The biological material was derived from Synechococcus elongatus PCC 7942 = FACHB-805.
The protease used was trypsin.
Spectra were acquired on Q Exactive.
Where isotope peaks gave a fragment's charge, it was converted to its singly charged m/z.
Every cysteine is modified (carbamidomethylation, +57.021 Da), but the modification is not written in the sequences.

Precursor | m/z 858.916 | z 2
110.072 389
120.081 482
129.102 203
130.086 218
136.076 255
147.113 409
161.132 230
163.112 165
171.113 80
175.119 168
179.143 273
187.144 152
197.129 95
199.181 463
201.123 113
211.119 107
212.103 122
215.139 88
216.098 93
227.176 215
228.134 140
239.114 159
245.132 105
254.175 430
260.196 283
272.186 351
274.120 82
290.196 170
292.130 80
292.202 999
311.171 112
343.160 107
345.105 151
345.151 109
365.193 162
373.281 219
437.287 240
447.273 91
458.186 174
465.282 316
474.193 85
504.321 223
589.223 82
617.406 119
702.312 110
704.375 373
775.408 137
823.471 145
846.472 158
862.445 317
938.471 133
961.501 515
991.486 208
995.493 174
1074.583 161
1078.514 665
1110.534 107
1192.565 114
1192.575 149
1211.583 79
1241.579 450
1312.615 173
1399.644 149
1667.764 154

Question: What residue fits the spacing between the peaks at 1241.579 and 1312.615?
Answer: The match is alanine (A): gap 71.036, residue mass 71.037.

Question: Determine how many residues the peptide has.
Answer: The peptide is 15 residues long.

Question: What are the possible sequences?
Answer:
1. LGFSAYSESAPLEW[Trp->Kynurenin]R - 0.90

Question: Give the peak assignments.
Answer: Imm-F (120.081), Imm-Y (136.076), b2 (171.113), y1 (175.119), int(GFS-H2O) (274.120), int(GFS) (292.130), y2 (365.193), y5 (704.375), y6 (775.408), y7 (862.445), y8 (991.486), y9 (1078.514), y10 (1241.579), y11 (1312.615), y12 (1399.644)